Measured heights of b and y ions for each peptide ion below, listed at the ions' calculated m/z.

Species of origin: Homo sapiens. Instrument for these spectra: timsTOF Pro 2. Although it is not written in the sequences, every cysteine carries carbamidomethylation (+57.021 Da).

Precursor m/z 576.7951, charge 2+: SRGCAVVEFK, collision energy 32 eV
(244.14,43) b2
(294.18,100) y2
(301.16,50) b3
(423.22,47) y3
(461.19,41) b4
(522.29,46) y4
(532.23,40) b5
(621.36,33) y5
(631.30,27) b6
(692.40,32) y6
(730.37,42) b7
(852.43,15) y7
(859.41,89) b8
(909.45,19) y8
(1006.48,66) b9

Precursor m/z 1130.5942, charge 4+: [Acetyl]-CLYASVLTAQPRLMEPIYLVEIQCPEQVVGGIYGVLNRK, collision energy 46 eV
(343.72,61) y6(2+)
(417.26,61) y3
(510.30,61) y9(2+)
(530.34,49) y4
(588.35,39) y11(2+)
(814.96,55) y15(2+)
(849.49,26) y7
(894.97,69) y16(2+)
(959.00,65) y17(2+)
(1015.55,49) y18(2+)
(1019.60,30) y9
(1021.50,100) b9
(1076.62,53) y10
(1080.07,62) y19(2+)
(1129.60,75) y20(2+)
(1131.59,34) b19(2+)
(1175.69,37) y11
(1267.68,57) y22(2+)
(1274.76,21) y12
(1628.91,21) y15

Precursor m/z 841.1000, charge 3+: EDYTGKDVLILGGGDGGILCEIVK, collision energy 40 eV
(245.08,52) b2
(246.18,46) y2
(488.31,42) y4
(511.25,80) b9(2+)
(567.79,54) b10(2+)
(609.31,38) y12(2+)
(624.33,76) b11(2+)
(637.82,60) y13(2+)
(648.34,74) y5
(694.30,43) b6
(694.37,29) y14(2+)
(750.91,52) y15(2+)
(761.42,72) y6
(767.38,57) b15(2+)
(795.89,46) b16(2+)
(809.33,49) b7
(824.40,53) b17(2+)
(874.51,83) y7
(908.40,42) b8
(931.53,34) y8
(988.55,62) y9
(1021.48,43) b9
(1057.58,34) y21(2+)
(1082.02,52) b21(2+)
(1103.58,49) y10
(1134.57,100) b10
(1160.60,28) y11
(1217.62,73) y12
(1247.65,36) b11
(1274.64,55) y13
(1304.67,49) b12
(1361.69,46) b13
(1387.72,26) y14

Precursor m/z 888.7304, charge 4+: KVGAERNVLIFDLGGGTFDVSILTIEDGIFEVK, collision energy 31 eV
(375.22,49) y3
(522.29,45) y4
(525.28,26) y9(2+)
(575.80,67) y10(2+)
(614.36,61) b11(2+)
(632.35,29) y11(2+)
(635.38,32) y5
(671.88,10) b12(2+)
(692.40,42) y6
(728.42,38) b13(2+)
(732.40,47) y13(2+)
(756.93,48) b14(2+)
(807.42,76) y7
(864.48,38) b17(2+)
(936.47,100) y8
(1045.06,46) b20(2+)
(1049.04,63) y20(2+)
(1049.55,46) y9
(1080.65,26) b10
(1088.57,32) b21(2+)
(1145.12,35) b22(2+)
(1150.60,91) y10
(1201.66,48) b23(2+)
(1252.18,54) b24(2+)
(1263.68,44) y11
(1376.77,28) y12
(1459.27,31) b28(2+)
(1463.80,13) y13